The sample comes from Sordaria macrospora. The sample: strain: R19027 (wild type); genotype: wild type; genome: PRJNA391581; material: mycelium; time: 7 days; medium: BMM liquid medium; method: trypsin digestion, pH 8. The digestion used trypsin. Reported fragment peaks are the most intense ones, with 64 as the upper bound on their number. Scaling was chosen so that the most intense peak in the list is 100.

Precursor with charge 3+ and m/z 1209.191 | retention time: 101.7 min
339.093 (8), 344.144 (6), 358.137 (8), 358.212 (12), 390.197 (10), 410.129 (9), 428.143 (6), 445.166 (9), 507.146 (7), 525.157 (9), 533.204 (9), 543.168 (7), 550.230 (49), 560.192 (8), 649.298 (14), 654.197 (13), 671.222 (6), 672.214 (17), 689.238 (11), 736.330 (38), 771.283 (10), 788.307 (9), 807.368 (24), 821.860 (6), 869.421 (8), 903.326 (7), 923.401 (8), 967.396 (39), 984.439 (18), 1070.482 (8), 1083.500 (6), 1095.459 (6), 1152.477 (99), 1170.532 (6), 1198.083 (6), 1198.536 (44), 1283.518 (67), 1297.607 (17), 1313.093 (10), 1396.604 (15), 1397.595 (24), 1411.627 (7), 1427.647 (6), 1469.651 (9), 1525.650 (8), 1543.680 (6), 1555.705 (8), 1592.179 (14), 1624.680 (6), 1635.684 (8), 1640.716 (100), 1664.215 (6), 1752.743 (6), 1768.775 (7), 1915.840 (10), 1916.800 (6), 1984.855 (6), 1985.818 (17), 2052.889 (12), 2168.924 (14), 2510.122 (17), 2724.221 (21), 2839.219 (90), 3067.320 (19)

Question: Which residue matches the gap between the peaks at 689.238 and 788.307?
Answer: Here the gap is 99.069, a match for valine (V) with its residue mass of 99.068.

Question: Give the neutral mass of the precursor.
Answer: 3624.551 Da, from (m/z − 1.00728) × 3.

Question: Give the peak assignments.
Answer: 344.144 int(DEV), 358.137 b4, 358.212 int(PFL), 390.197 y3, 428.143 b5-17, 445.166 b5, 533.204 y4-17, 543.168 b6-17, 550.230 y4, 560.192 b6, 649.298 y5, 671.222 b7-18, 672.214 b7-17, 689.238 b7, 736.330 y6, 771.283 b8-17, 788.307 b8, 807.368 y7, 903.326 b9, 967.396 y8, 1095.459 y9, 1152.477 y10, 1283.518 y11, 1396.604 y12, 1397.595 y12+i, 1525.650 y13-18, 1543.680 y13, 1640.716 y14, 1768.775 y15, 1915.840 y16, 1985.818 b18, 2052.889 y17

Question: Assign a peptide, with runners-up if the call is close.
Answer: ADNGSDEVDVDDLLDHFQPFLMGQC(cam)ASVC(cam)NEK
Confidence in the match: 98%